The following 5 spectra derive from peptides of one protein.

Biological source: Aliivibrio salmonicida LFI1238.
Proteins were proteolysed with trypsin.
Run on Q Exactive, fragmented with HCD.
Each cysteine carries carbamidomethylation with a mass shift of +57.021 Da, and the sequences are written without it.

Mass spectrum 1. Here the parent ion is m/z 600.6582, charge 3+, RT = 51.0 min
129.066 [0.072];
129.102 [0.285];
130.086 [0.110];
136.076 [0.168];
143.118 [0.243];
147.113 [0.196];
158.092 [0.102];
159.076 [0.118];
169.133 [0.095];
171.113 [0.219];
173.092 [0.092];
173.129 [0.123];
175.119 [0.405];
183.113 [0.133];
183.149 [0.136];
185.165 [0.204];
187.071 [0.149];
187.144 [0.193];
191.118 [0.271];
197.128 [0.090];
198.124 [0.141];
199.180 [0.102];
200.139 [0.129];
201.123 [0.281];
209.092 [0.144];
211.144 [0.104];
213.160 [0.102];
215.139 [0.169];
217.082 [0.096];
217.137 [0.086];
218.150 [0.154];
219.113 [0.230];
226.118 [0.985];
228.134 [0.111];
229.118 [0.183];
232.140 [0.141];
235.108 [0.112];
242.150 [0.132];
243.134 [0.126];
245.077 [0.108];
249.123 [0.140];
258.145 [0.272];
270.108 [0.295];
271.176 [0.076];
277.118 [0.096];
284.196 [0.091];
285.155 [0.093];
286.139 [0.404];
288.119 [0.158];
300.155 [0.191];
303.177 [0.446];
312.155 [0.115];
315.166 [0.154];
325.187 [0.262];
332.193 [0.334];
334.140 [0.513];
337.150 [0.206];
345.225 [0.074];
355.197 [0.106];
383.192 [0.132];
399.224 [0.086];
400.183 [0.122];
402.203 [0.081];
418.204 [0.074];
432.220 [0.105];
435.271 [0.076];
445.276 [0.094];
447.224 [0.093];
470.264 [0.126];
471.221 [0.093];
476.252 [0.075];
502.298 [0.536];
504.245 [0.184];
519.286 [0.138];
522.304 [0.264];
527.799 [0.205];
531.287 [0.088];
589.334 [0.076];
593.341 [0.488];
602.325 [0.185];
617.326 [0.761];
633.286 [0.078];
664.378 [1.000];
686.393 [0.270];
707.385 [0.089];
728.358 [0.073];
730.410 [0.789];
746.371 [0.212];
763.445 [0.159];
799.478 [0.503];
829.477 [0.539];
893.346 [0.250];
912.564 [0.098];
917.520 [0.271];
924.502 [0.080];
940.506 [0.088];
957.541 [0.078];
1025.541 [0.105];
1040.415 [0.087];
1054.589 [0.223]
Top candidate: FADLGLEPQVLDGLNAK, very high, 99%
Interpreted peaks:
  147.113 y1
  218.150 y2
  332.193 y3
  445.276 y4
  502.298 y5
  730.410 y7
  829.477 y8
  957.541 y9
  1054.589 y10
  527.799 y10++
  219.113 b2
  334.140 b3
  447.224 b4
  504.245 b5
  617.326 b6
  746.371 b7
  129.102 y1-H2O
  130.086 y1-NH3
  200.139 y2-H2O
  201.123 y2-NH3
  315.166 y3-NH3
  940.506 y9-NH3
  470.264 y9-H2O++
  519.286 y10-NH3++
  728.358 b7-H2O
  191.118 a2
  476.252 a5
  589.334 a6
  284.196 int LGL
  285.155 int GLN
  286.139 int DLG
  300.155 int ADL
  325.187 int PQV
  399.224 int DLGL
  400.183 int DGLN
Probable second peptide in the scan: FGCEQGVDFVAASFIR (3+), giving y1 175.119, y3 435.271, y4 522.304, y5 593.341, y6 664.378, y7 763.445, b8 893.346, y9 1025.541, b9 1040.415

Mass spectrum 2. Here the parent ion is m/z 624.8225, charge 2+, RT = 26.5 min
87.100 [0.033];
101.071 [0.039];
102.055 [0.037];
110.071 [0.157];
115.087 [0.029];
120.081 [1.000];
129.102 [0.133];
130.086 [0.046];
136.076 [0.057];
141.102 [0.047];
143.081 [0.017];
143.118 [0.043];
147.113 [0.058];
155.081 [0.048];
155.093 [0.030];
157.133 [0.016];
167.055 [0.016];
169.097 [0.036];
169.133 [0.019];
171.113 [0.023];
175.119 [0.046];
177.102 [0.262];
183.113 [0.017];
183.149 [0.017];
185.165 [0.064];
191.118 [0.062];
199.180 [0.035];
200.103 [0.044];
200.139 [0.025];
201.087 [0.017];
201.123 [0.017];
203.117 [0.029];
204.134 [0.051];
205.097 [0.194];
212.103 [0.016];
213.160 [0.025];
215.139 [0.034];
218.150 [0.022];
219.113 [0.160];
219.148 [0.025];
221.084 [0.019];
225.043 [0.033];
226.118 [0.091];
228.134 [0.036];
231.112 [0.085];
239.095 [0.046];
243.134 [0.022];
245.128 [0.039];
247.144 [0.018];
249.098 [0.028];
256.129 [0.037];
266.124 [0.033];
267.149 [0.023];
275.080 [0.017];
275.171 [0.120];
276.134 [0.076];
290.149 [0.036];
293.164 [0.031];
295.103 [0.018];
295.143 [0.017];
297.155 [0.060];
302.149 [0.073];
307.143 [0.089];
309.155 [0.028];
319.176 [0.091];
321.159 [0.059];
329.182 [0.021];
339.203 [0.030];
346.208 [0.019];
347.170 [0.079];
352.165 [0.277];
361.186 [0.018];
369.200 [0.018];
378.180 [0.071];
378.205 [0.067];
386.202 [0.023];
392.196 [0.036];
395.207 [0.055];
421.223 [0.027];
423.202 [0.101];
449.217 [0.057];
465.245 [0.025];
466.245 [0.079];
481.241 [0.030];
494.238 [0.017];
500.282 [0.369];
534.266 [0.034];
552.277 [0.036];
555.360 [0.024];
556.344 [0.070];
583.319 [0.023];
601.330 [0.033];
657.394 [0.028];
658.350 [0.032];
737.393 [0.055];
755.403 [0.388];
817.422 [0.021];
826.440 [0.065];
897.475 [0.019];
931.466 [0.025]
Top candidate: GFINCTPIQAK, very high, 99%
Interpreted peaks:
  147.113 y1
  218.150 y2
  346.208 y3
  556.344 y5
  657.394 y6
  817.422 y7
  931.466 y8
  205.097 b2
  129.102 y1-H2O
  130.086 y1-NH3
  200.139 y2-H2O
  201.123 y2-NH3
  329.182 y3-NH3
  177.102 a2
  339.203 int PIQ
  101.071 imm. Q
  120.081 imm. F

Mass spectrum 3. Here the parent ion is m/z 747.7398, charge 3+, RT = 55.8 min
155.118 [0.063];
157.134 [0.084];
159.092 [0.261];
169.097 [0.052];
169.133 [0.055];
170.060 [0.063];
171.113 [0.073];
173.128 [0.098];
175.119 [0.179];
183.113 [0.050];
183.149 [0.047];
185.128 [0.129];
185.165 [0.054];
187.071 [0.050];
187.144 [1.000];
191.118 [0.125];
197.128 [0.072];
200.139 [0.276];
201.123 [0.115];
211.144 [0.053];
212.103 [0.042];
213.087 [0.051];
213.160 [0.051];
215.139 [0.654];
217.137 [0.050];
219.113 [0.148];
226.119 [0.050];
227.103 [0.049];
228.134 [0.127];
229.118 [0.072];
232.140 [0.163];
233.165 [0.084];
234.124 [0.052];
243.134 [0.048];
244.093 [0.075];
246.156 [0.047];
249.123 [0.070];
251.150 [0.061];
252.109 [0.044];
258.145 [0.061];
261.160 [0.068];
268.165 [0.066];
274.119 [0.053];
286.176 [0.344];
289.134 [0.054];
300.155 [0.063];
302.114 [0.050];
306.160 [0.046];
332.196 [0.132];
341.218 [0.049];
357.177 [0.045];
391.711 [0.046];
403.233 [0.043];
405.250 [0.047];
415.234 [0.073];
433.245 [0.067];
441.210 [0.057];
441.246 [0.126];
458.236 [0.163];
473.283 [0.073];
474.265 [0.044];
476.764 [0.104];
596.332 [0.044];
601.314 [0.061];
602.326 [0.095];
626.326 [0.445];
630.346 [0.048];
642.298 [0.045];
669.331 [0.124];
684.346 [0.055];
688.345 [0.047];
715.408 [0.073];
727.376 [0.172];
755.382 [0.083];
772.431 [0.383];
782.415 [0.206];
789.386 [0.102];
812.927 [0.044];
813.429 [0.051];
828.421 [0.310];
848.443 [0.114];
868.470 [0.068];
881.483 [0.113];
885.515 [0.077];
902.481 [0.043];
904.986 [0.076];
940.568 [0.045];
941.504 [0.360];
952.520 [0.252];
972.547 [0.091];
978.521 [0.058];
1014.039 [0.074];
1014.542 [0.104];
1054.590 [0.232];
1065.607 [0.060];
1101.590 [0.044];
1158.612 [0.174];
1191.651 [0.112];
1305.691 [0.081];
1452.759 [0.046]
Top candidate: TLAFLAATFNHLLTTPAPEGR, very high, 99%
Interpreted peaks:
  175.119 y1
  232.140 y2
  458.236 y4
  626.326 y6
  727.376 y7
  828.421 y8
  941.504 y9
  1054.590 y10
  1191.651 y11
  596.332 y11++
  1305.691 y12
  1452.759 y13
  812.927 y15++
  848.443 y16++
  904.986 y17++
  978.521 y18++
  1014.039 y19++
  215.139 b2
  286.176 b3
  433.245 b4
  441.210 y4-NH3
  197.128 b2-H2O
  268.165 b3-H2O
  415.234 b4-H2O
  187.144 a2
  405.250 a4
  157.134 int LA-CO
  169.097 int PA
  185.128 int LA
  187.071 int EG
  191.118 int AF-CO
  219.113 int AF
  227.103 int PE
  233.165 int FL-CO
  249.123 int TF
  251.150 int HL
  252.109 int NH
  261.160 int FL
  300.155 int TTP
  332.196 int LAF
  403.233 int AFLA
  813.429 y15++ isotope
  1014.542 y19++ isotope

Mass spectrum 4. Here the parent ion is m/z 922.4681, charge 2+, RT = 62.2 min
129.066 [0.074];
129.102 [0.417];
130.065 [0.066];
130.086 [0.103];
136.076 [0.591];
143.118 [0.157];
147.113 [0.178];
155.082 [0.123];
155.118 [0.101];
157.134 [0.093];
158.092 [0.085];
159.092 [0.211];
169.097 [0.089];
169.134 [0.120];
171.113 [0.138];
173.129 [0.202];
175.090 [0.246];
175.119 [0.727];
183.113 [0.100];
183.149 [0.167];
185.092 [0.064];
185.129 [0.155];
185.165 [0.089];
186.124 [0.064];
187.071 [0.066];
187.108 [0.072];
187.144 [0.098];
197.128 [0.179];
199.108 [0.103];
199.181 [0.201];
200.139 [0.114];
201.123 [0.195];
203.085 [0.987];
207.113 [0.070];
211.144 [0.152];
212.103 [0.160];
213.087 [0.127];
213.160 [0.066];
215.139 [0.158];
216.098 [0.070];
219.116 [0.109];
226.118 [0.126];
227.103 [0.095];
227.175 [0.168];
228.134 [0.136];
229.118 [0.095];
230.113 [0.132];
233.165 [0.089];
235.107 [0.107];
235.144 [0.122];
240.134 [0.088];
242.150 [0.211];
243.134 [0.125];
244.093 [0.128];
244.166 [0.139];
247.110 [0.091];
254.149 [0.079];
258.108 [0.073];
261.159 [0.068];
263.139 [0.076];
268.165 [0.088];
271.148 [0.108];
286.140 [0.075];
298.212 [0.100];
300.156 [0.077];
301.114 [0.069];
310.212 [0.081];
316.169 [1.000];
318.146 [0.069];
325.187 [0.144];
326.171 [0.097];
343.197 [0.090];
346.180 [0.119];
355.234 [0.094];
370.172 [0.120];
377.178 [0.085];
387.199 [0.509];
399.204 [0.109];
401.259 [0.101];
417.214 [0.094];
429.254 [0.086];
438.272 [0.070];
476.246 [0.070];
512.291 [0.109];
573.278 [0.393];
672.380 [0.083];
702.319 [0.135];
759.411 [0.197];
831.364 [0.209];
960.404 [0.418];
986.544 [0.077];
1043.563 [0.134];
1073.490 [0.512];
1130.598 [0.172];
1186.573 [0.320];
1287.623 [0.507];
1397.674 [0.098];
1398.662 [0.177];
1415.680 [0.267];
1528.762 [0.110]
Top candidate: MALLQTLIEEEWPDR, very high, 99%
Interpreted peaks:
  175.119 y1
  387.199 y3
  573.278 y4
  702.319 y5
  831.364 y6
  960.404 y7
  1073.490 y8
  1186.573 y9
  1287.623 y10
  1415.680 y11
  1528.762 y12
  203.085 b2
  316.169 b3
  429.254 b4
  158.092 y1-NH3
  370.172 y3-NH3
  1397.674 y11-H2O
  1398.662 y11-NH3
  175.090 a2
  401.259 a4
  157.134 int AL-CO
  185.092 int PD-CO
  185.129 int AL
  187.144 int TL-CO
  197.128 int TL-H2O
  199.181 int LL-CO
  212.103 int QT-H2O
  213.087 int PD
  215.139 int TL
  227.175 int LL
  230.113 int QT
  242.150 int LQ
  243.134 int IE
  298.212 int ALL
  325.187 int LQT-H2O
  343.197 int LQT
  355.234 int LLQ
  159.092 imm. W

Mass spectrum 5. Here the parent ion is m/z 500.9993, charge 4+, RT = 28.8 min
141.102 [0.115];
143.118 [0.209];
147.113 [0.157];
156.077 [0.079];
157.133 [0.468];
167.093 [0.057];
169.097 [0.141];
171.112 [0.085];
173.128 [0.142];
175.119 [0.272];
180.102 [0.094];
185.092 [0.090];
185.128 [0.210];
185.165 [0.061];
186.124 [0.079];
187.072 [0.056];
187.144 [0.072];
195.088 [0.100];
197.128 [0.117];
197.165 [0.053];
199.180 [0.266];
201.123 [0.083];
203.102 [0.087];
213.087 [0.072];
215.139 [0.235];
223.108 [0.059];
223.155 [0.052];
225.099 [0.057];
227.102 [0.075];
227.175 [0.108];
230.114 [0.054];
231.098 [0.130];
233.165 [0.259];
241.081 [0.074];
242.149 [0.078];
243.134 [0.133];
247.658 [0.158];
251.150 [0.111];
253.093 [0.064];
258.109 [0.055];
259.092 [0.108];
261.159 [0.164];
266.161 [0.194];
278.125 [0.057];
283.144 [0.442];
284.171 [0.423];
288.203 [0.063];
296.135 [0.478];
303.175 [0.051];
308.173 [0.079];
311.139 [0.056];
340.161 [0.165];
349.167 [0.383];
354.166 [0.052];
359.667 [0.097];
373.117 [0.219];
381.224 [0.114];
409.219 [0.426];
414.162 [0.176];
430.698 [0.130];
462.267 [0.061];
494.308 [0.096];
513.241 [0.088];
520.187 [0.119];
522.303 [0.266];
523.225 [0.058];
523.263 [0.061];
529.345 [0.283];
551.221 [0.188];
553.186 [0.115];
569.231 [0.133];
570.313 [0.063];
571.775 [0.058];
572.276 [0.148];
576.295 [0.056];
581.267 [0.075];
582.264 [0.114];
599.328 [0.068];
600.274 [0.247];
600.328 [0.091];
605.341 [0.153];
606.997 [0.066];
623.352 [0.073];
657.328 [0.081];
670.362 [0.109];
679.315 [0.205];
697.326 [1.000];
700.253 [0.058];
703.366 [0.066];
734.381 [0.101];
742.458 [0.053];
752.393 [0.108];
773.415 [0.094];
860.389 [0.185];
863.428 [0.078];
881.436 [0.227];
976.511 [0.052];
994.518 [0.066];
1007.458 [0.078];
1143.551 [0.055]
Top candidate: TGHLITEELFYPSNDHK, very high, 99%
Interpreted peaks:
  147.113 y1
  284.171 y2
  513.241 y4
  600.274 y5
  697.326 y6
  349.167 y6++
  860.389 y7
  430.698 y7++
  1007.458 y8
  296.135 b3
  409.219 b4
  522.303 b5
  623.352 b6
  752.393 b7
  881.436 b8
  994.518 b9
  266.161 y2-H2O
  582.264 y5-H2O
  679.315 y6-H2O
  340.161 y6-H2O++
  278.125 b3-H2O
  605.341 b6-H2O
  303.175 b6-H2O++
  734.381 b7-H2O
  863.428 b8-H2O
  976.511 b9-H2O
  381.224 a4
  494.308 a5
  308.173 int GHL
  414.162 int PSND
  551.221 int PSNDH

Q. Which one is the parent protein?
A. ATP-dependent RNA helicase RhlB (rhlB, B6EPA4).

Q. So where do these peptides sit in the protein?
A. FADLGLEPQVLDGLNAK (11-27), GFINCTPIQAK (28-38), TLAFLAATFNHLLTTPAPEGR (60-80), TGHLITEELFYPSNDHK (227-243), MALLQTLIEEEWPDR (244-258).

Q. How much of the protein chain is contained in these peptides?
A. The sequence coverage is 81 of 434 residues, equal to 19%.